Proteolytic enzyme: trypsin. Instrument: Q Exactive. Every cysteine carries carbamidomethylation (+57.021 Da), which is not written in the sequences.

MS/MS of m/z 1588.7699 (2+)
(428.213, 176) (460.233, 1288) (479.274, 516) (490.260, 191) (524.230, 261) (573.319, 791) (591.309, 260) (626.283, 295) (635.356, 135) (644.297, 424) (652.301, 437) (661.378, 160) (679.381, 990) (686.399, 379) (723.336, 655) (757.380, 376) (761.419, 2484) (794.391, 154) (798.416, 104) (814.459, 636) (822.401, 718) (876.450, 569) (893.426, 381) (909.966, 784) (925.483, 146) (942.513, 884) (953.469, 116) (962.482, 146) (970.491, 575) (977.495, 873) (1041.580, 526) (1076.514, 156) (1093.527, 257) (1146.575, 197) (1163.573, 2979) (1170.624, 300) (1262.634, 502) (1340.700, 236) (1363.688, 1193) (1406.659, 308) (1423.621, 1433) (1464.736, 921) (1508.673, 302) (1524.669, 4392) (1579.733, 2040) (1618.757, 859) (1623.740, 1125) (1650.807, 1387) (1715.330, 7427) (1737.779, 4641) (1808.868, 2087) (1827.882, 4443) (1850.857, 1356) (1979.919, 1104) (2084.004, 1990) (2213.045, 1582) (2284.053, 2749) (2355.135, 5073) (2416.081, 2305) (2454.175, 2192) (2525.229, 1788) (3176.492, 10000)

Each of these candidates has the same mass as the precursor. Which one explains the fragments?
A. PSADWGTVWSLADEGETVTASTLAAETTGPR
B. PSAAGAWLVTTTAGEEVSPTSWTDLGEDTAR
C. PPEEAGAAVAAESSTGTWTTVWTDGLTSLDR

Which one? C, PPEEAGAAVAAESSTGTWTTVWTDGLTSLDR.

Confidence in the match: fairly high
Peak assignments: 490.260 = y4; 524.230 = b5; 591.309 = y5; 652.301 = b7; 723.336 = b8; 761.419 = y7; 822.401 = b9; 876.450 = y8; 893.426 = b10; 977.495 = y9; 1093.527 = b12; 1163.573 = y10; 1262.634 = y11; 1363.688 = y12; 1464.736 = y13; 1508.673 = b17-H2O; 1579.733 = prec-H2O 2+; 1650.807 = y14; 1808.868 = y16; 1979.919 = y18-NH3; 2084.004 = y19; 2213.045 = y20; 2284.053 = y21; 2355.135 = y22; 2416.081 = b24; 2454.175 = y23; 2525.229 = y24; 3176.492 = prec